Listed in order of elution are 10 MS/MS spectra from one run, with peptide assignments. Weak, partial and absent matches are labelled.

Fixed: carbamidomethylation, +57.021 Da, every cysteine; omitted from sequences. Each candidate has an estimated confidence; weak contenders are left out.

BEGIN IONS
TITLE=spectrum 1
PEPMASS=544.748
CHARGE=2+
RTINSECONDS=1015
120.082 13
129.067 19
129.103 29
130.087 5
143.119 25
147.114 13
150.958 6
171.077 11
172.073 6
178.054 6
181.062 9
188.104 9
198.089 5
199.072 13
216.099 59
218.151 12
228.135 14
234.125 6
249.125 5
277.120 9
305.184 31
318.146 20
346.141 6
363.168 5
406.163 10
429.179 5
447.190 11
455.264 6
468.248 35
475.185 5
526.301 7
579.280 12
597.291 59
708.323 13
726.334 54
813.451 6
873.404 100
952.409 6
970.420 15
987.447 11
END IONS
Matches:
  TNFEEYSAK	0.99
Share of listed intensity explained: 76% | Observed mass: 1087.481 Da
Interpreted peaks:
imm F: 120.082
y1-18: 129.103
y1-17: 130.087
y1: 147.114
a2: 188.104
b2-18: 198.089
b2-17: 199.072
b2: 216.099
y2: 218.151
internal FE-28: 249.125
internal FE: 277.120
y3: 305.184
b3-17: 346.141
b3: 363.168
internal FEE: 406.163
y4: 468.248
b4-17: 475.185
y5-18: 579.280
y5: 597.291
y6-18: 708.323
y6: 726.334
y7: 873.404
y8-17: 970.420
y8: 987.447

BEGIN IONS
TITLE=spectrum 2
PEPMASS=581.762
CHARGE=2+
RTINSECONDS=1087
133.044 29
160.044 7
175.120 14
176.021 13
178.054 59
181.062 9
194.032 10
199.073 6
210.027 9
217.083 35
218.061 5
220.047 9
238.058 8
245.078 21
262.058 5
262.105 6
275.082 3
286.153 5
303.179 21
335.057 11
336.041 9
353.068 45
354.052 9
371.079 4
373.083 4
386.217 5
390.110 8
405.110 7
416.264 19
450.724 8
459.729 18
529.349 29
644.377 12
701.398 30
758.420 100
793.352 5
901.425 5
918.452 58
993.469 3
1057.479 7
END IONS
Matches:
  DECGGDLIQR	0.99
Share of listed intensity explained: 64% | Observed mass: 1161.509 Da
Interpreted peaks:
imm C(cam): 133.044
y1: 175.120
a2: 217.083
internal CG: 218.061
b2: 245.078
internal CGG: 275.082
y2-17: 286.153
y2: 303.179
internal CGGD: 390.110
b3: 405.110
y3: 416.264
y8-18(2+): 450.724
y8(2+): 459.729
y4: 529.349
y5: 644.377
y6: 701.398
y7: 758.420
y8-17: 901.425
y8: 918.452

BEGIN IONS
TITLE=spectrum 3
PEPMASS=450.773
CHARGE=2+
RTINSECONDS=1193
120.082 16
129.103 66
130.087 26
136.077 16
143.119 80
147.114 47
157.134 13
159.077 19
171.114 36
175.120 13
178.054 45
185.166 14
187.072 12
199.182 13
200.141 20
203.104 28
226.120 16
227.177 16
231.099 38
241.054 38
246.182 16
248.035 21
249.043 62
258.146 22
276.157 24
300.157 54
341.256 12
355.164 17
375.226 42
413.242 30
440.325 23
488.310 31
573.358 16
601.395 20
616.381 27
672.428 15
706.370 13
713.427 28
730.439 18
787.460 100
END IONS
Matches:
  IGEIIVEK	0.50
  LGEILVEK	0.50
Leucine and isoleucine cannot be told apart here.
Observed mass: 899.531 Da
Interpreted peaks, assuming the first:
y1-18: 129.103
y1-17: 130.087
a2: 143.119
y1: 147.114
internal GE-28: 159.077
b2: 171.114
internal GE: 187.072
internal II-28: 199.182
internal II: 227.177
y2-18: 258.146
y2: 276.157
b3: 300.157
y3: 375.226
b4: 413.242
y4: 488.310
y5: 601.395
y6: 730.439
y7: 787.460

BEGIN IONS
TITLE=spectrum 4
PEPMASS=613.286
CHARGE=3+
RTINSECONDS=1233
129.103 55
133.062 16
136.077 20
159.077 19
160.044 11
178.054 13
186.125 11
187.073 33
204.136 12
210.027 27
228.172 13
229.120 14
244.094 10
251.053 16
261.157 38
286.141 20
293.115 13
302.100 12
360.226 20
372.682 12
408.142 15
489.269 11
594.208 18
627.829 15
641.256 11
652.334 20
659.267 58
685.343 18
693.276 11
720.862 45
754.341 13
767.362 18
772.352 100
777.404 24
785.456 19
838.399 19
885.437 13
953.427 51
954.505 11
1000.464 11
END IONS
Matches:
  GKGGEDDIIDADYEVKN	0.99
Share of listed intensity explained: 63% | Observed mass: 1836.836 Da
Interpreted peaks:
y1: 133.062
imm Y: 136.077
internal GE-28: 159.077
b2: 186.125
internal GE: 187.073
internal VK: 228.172
internal DI: 229.120
internal GGE: 244.094
y2: 261.157
internal YE: 293.115
internal GED: 302.100
y3: 360.226
internal DYE: 408.142
y4: 489.269
b7-18: 641.256
y5: 652.334
b7: 659.267
b8-18: 754.341
y6: 767.362
b8: 772.352
y7: 838.399
b9: 885.437
y8: 953.427
b10: 1000.464

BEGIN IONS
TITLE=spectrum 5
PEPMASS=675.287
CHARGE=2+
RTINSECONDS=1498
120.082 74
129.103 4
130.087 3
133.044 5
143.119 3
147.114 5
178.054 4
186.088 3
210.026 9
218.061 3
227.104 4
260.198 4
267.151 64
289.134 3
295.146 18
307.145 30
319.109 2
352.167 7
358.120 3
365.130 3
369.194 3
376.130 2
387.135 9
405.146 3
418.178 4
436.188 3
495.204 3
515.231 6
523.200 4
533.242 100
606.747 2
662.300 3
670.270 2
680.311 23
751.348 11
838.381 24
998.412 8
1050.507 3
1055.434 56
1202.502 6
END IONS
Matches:
  FFGCSAFPECK	0.99
Share of listed intensity explained: 91% | Observed mass: 1348.559 Da
Interpreted peaks:
imm F: 120.082
y1-18: 129.103
y1-17: 130.087
imm C(cam): 133.044
y1: 147.114
internal GC: 218.061
internal PE: 227.104
a2: 267.151
y2-18: 289.134
b2: 295.146
y2: 307.145
internal CSA: 319.109
b3: 352.167
internal FGC: 365.130
internal GCSA: 376.130
internal PEC: 387.135
y3-18: 418.178
y3: 436.188
y4-18: 515.231
y4: 533.242
y5-18: 662.300
b6: 670.270
y5: 680.311
y6: 751.348
y7: 838.381
y8: 998.412
y9: 1055.434
y10: 1202.502

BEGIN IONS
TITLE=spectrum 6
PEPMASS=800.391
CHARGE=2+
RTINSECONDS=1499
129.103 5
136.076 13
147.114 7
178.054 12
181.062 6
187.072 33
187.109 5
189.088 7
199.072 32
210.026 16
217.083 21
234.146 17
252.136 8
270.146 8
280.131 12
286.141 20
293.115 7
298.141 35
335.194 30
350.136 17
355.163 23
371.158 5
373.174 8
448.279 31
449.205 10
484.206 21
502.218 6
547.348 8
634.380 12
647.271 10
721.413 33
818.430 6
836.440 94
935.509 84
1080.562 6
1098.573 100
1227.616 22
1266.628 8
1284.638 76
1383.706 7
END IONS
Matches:
  ESVGEYVDSSVLTSK	0.99
Share of listed intensity explained: 92% | Observed mass: 1598.767 Da
Interpreted peaks:
y1-18: 129.103
imm Y: 136.076
y1: 147.114
internal GE: 187.072
internal SV: 187.109
a2: 189.088
b2-18: 199.072
b2: 217.083
y2: 234.146
internal VGE: 286.141
internal EY: 293.115
b3-18: 298.141
y3: 335.194
internal GEY: 350.136
b4-18: 355.163
b4: 373.174
y4: 448.279
internal VGEY: 449.205
b5-18: 484.206
b5: 502.218
y5: 547.348
y6: 634.380
b6-18: 647.271
y7: 721.413
y8-18: 818.430
y8: 836.440
y9: 935.509
y10-18: 1080.562
y10: 1098.573
y11: 1227.616
y12-18: 1266.628
y12: 1284.638
y13: 1383.706

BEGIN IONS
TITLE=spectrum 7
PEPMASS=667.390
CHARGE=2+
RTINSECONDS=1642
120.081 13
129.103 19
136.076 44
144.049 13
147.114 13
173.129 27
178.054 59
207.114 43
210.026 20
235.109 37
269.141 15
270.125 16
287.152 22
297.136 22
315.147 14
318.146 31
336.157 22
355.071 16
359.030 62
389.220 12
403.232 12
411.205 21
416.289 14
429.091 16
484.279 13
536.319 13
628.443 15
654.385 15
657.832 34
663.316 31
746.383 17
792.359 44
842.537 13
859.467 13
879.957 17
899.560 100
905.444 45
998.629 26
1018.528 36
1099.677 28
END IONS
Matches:
  YATVGDVIVVAVK	0.99
Share of listed intensity explained: 39% | Observed mass: 1332.765 Da
Interpreted peaks:
y1-18: 129.103
imm Y: 136.076
y1: 147.114
a2: 207.114
b2: 235.109
b3-18: 318.146
b3: 336.157
y4: 416.289
y6: 628.443
y8: 842.537
y9: 899.560
y10: 998.629
y11: 1099.677

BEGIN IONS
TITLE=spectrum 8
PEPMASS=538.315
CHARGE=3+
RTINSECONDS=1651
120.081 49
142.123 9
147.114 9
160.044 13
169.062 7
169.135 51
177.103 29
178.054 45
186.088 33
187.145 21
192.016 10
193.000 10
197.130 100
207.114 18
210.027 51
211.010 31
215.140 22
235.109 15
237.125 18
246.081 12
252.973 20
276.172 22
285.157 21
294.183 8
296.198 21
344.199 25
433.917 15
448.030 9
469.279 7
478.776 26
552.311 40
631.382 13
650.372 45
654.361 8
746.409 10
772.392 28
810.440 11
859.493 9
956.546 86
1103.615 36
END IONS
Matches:
  LTVPVFPLDKNLEK	0.99
Share of listed intensity explained: 52% | Observed mass: 1611.923 Da
Interpreted peaks:
imm F: 120.081
y1: 147.114
a2: 187.145
b2-18: 197.130
b2: 215.140
b3-18: 296.198
internal PVF: 344.199
y11(3+): 433.917
y8(2+): 478.776
y9(2+): 552.311
y5: 631.382
y11(2+): 650.372
y6: 746.409
y7: 859.493
y8: 956.546
y9: 1103.615

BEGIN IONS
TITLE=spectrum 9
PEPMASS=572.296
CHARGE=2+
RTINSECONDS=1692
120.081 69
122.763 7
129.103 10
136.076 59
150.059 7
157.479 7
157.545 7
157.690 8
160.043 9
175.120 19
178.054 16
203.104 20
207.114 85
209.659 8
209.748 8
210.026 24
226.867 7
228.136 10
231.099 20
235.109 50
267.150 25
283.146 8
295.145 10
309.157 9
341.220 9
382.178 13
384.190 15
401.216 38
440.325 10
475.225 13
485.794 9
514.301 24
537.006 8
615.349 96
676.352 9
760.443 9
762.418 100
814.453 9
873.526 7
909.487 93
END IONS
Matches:
  AYFFTLPER	0.99
Share of listed intensity explained: 72% | Observed mass: 1142.577 Da
Interpreted peaks:
imm F: 120.081
imm Y: 136.076
y1: 175.120
a2: 207.114
b2: 235.109
internal FF-28: 267.150
internal FF: 295.145
b3: 382.178
y3-17: 384.190
y3: 401.216
y4: 514.301
y5: 615.349
y6: 762.418
y7: 909.487

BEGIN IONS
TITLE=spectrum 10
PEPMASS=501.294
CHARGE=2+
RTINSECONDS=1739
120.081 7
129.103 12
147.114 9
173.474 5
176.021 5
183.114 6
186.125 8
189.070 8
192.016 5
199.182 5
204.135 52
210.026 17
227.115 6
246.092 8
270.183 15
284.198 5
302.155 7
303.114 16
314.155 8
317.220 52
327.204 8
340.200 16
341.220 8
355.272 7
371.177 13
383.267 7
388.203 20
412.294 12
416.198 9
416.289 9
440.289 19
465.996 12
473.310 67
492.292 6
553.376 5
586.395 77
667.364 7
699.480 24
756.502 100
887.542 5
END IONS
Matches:
  GGMGLLGVIGK	0.99
Share of listed intensity explained: 78% | Observed mass: 1000.573 Da
Interpreted peaks:
y1-18: 129.103
y1: 147.114
y2-18: 186.125
internal GM: 189.070
y2: 204.135
b3: 246.092
internal LGV: 270.183
internal GLL: 284.198
internal MGL: 302.155
b4: 303.114
y3: 317.220
internal GVIG: 327.204
internal GLLG: 341.220
internal LLGV: 383.267
a5: 388.203
b5: 416.198
y4: 416.289
y5: 473.310
p-18(2+): 492.292
y6: 586.395
b8-18: 667.364
y7: 699.480
y8: 756.502
y9: 887.542

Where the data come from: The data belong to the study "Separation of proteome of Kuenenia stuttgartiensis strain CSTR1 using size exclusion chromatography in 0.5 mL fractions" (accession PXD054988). The sample analysed here came from Candidatus Kuenenia stuttgartensis. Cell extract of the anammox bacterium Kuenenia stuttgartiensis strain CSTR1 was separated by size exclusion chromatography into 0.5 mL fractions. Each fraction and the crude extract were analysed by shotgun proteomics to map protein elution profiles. The sample: run type: fraction series; strain: CSTR1; material: cell extract; extract: size exclusion fraction F4 (0.5 mL); fraction: F4. Proteins were subjected to digestion with trypsin. Recorded with HCD fragmentation (instrument: Orbitrap Fusion).